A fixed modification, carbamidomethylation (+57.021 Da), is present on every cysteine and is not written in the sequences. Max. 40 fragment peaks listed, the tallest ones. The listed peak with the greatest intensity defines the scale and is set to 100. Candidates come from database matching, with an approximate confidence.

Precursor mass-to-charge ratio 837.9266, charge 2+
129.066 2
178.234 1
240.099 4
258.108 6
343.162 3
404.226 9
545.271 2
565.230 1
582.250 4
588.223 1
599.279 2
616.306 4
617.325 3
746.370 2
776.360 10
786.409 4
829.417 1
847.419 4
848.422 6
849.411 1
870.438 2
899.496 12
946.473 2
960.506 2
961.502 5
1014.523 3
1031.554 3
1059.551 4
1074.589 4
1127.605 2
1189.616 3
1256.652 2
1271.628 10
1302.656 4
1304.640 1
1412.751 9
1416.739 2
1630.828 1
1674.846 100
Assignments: 404.226 y4+; 616.306 y6+; 786.409 y8+; 899.496 y9+; 1014.523 y10+; 1127.605 y11+; 1256.652 y12+; 1412.751 y13+; 776.360 b6+; 946.473 b8+; 1059.551 b9+; 1271.628 b11+; 599.279 y6-NH3+; 1031.554 a9+; 829.417 p-NH3++; 1674.846 p+
Putative peptide: FDREIDIGIPDATGR (0.99)
PTMs: none | Share of listed intensity explained: 73% | Bond coverage: 9 of 14 | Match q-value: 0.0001

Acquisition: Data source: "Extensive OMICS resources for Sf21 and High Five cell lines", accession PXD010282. Organisms in this study: Spodoptera frugiperda and Trichoplusia ni. The protease used was trypsin. The peak lists were processed by MaxQuant, which moves fragments of known charge to their 1+ m/z.